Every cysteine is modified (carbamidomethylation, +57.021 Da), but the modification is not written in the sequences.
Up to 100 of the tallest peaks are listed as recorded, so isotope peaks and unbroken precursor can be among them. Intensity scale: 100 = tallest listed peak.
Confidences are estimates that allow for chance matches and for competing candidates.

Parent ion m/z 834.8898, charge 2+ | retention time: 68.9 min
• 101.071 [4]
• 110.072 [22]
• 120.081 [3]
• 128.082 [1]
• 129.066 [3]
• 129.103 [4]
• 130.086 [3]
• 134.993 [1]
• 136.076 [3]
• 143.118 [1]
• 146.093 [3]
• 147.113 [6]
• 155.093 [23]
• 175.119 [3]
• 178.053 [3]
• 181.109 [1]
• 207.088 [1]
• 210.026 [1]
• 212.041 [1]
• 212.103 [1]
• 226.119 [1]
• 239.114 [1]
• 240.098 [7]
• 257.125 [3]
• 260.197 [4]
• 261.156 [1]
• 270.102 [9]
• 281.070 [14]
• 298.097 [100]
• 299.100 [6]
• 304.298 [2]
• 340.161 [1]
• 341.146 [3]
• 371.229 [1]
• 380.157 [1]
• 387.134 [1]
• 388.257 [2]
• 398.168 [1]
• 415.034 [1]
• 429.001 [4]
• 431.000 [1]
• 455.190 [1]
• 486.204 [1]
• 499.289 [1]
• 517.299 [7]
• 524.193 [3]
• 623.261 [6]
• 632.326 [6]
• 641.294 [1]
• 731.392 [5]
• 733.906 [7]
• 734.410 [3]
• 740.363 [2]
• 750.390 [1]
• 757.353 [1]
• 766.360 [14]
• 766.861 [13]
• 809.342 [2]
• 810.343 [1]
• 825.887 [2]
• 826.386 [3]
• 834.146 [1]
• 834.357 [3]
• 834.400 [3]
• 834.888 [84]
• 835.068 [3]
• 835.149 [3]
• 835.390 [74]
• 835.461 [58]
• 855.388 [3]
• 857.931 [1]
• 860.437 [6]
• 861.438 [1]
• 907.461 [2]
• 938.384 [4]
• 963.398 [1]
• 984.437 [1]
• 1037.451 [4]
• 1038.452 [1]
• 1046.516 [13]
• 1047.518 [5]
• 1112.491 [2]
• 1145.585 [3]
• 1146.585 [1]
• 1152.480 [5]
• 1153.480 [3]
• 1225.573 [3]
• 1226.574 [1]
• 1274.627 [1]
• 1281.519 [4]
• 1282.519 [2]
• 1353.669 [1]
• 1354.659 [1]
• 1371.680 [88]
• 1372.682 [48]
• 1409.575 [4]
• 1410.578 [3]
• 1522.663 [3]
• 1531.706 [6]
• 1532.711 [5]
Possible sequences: {"HCPEVWEVDEQIK": "99%"}
Formula: C73H109N19O24S; Calculated monoisotopic mass: 1667.7614 Da; Precursor mass error: +2.2 ppm; Intensity explained: 76%; Cleavages seen: 12 of 12; From protein: Zinc finger protein 568 (ZNF568, Q3ZCX4); Location: 117-129; Protein's organism: Homo sapiens; Precursor neutral mass: 1667.765 Da; Residues the ladder does not order: none
Identified fragments: 298.097 is b2, 1371.680 is y11, 834.888 is precursor^2+, 835.390 is precursor^2+ iso1, 1372.682 is y11 iso1, 110.072 is immonium H, 766.360 is y12^2+, 766.861 is y12^2+ iso1, 1046.516 is y8, 270.102 is a2, 517.299 is y4, 623.261 is b5, 632.326 is y5, 860.437 is y7, 1531.706 is y12, 299.100 is b2 iso1, 147.113 is y1, 1047.518 is y8 iso1, 1152.480 is b9, 731.392 is y6, 1532.711 is y12 iso1, 938.384 is b7, 1409.575 is b11, 129.103 is y1-H2O, 101.071 is immonium Q, 1037.451 is b8, 260.197 is y2, 1281.519 is b10, 1410.578 is b11 iso1, 1153.480 is b9 iso1, 1145.585 is y9, 130.086 is y1-NH3, 524.193 is b4, 1522.663 is b12, 826.386 is precursor-H2O^2+ iso1, 809.342 is b6, 740.363 is int PEVWEV, 388.257 is y3, 1282.519 is b10 iso1, 825.887 is precursor-H2O^2+, 1038.452 is b8 iso1, 387.134 is int CPE, 1354.659 is y11-NH3, 1146.585 is y9 iso1, 1274.627 is y10, 757.353 is y12-H2O^2+, 486.204 is int CPEV, 499.289 is y4-H2O, 641.294 is int PEVWE, 861.438 is y7 iso1, 1353.669 is y11-H2O, 371.229 is y3-NH3, 810.343 is b6 iso1

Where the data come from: organism=Homo sapiens. Cleaved with trypsin. The peptide ions were fragmented by HCD.